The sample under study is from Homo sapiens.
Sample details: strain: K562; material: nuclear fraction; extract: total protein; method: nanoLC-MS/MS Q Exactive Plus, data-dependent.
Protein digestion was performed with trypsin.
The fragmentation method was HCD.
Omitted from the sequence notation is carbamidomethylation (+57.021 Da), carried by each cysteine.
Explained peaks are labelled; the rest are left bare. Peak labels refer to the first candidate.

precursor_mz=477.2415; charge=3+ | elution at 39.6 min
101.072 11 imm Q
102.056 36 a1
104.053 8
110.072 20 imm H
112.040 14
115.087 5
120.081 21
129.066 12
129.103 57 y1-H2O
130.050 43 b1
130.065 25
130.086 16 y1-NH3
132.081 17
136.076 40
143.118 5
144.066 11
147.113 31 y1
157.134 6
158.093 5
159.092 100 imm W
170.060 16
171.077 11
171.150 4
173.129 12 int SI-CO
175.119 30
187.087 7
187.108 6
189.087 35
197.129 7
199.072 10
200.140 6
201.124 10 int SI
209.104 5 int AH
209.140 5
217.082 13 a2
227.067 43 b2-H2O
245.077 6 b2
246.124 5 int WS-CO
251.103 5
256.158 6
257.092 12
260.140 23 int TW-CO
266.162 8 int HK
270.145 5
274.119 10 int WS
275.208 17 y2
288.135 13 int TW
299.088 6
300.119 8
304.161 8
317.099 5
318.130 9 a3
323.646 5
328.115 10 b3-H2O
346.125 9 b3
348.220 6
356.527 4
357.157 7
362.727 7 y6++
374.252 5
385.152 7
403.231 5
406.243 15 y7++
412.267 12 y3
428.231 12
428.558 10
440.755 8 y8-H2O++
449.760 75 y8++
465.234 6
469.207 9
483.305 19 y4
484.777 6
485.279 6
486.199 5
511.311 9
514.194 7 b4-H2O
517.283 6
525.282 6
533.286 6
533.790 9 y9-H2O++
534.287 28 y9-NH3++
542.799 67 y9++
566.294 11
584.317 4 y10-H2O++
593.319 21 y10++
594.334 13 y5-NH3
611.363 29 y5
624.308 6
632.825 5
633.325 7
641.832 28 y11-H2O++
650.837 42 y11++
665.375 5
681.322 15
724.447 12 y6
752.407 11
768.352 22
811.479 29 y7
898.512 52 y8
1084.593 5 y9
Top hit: (ac)-SDTWSSIQAHKK
ID confidence: very high, 99%
Modified residues: acetylation on the N-terminus
Elemental formula: C62H96N18O21
Calculated mass: 1428.6997 Da
Mass error: +2.0 ppm
Share of listed intensity explained: 64%
Backbone bonds with an ion: 11 of 11
From protein: N(6)-adenosine-methyltransferase catalytic subunit METTL3 (METTL3, Q86U44)
Residues whose order the peaks leave open: none